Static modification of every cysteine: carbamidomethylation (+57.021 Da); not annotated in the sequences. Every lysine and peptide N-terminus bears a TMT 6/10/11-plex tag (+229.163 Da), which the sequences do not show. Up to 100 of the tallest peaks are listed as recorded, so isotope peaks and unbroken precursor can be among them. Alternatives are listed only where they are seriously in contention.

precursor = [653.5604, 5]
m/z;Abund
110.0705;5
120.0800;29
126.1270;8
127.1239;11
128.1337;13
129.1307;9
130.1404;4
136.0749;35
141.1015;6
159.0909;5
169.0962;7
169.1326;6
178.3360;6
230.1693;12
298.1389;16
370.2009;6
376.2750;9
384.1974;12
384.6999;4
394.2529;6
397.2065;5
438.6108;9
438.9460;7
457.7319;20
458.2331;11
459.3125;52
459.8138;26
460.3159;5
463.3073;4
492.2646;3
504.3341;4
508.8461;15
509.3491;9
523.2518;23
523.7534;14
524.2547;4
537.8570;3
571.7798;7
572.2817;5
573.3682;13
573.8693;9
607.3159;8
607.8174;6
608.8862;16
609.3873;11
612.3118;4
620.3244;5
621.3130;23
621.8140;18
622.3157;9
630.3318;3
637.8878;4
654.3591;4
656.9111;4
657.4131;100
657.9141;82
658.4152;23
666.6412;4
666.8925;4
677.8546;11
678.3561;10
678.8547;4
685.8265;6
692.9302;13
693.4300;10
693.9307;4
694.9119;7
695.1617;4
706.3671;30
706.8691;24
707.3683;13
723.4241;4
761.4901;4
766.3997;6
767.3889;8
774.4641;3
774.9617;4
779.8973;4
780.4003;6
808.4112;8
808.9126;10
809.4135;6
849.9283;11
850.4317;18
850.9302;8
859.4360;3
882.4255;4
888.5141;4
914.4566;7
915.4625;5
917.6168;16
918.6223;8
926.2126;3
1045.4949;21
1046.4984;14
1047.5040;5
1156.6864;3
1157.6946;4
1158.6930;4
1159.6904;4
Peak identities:
m/z 376.2750: y1
m/z 463.3073: y2
m/z 917.6168: y4
m/z 459.3125: y4(2+)
m/z 508.8461: y5(2+)
m/z 573.3682: y6(2+)
m/z 608.8862: y7(2+)
m/z 657.4131: y8(2+)
m/z 438.6108: y8(3+)
m/z 692.9302: y9(2+)
m/z 774.4641: y10(2+)
m/z 630.3318: b4
m/z 767.3889: b5
m/z 384.1974: b5(2+)
m/z 914.4566: b6
m/z 457.7319: b6(2+)
m/z 1045.4949: b7
m/z 523.2518: b7(2+)
m/z 571.7798: b8(2+)
m/z 621.3130: b9(2+)
m/z 677.8546: b10(2+)
m/z 706.3671: b11(2+)
m/z 779.8973: b12(2+)
m/z 808.4112: b13(2+)
m/z 849.9283: b14-H2O(2+)
m/z 141.1015: int(AP-CO)
m/z 169.0962: int(AP)
m/z 298.1389: int(PAE)
m/z 397.2065: int(PAEV)
m/z 110.0705: immonium H
m/z 120.0800: immonium F
m/z 136.0749: immonium Y
m/z 230.1693: cleaved tag
m/z 126.1270: tag reporter
m/z 127.1239: tag reporter
m/z 128.1337: tag reporter
m/z 129.1307: tag reporter
m/z 130.1404: tag reporter
m/z 384.6999: b5(2+) isotope
m/z 438.9460: y8(3+) isotope
m/z 458.2331: b6(2+) isotope
m/z 459.8138: y4(2+) isotope
m/z 460.3159: y4(2+) 2nd isotope
m/z 509.3491: y5(2+) isotope
m/z 523.7534: b7(2+) isotope
m/z 524.2547: b7(2+) 2nd isotope
m/z 572.2817: b8(2+) isotope
m/z 573.8693: y6(2+) isotope
m/z 609.3873: y7(2+) isotope
m/z 621.8140: b9(2+) isotope
m/z 622.3157: b9(2+) 2nd isotope
m/z 657.9141: y8(2+) isotope
m/z 658.4152: y8(2+) 2nd isotope
m/z 678.3561: b10(2+) isotope
m/z 678.8547: b10(2+) 2nd isotope
m/z 693.4300: y9(2+) isotope
m/z 693.9307: y9(2+) 2nd isotope
m/z 706.8691: b11(2+) isotope
m/z 707.3683: b11(2+) 2nd isotope
m/z 774.9617: y10(2+) isotope
m/z 780.4003: b12(2+) isotope
m/z 808.9126: b13(2+) isotope
m/z 809.4135: b13(2+) 2nd isotope
m/z 850.4317: b14-H2O(2+) isotope
m/z 850.9302: b14-H2O(2+) 2nd isotope
m/z 915.4625: b6 isotope
m/z 918.6223: y4 isotope
m/z 1046.4984: b7 isotope
m/z 1047.5040: b7 2nd isotope
ID: LN(deam)DGHFMPVLGFGTYAPAEVPKSK (high)
Elemental formula: C143[13C]12H238N31[15N]3O40S | Error: -0.4 ppm | Bonds covered: 19 of 23 | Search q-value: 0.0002 | Stretches of unproven order: L1-G4, P21-K22

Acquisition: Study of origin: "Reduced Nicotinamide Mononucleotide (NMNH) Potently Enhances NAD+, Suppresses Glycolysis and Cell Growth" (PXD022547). Source organism: Homo sapiens. Conditions of this sample: material: cultured cells. Protein digestion was performed with trypsin. Spectra were recorded on Orbitrap Fusion Lumos using HCD fragmentation.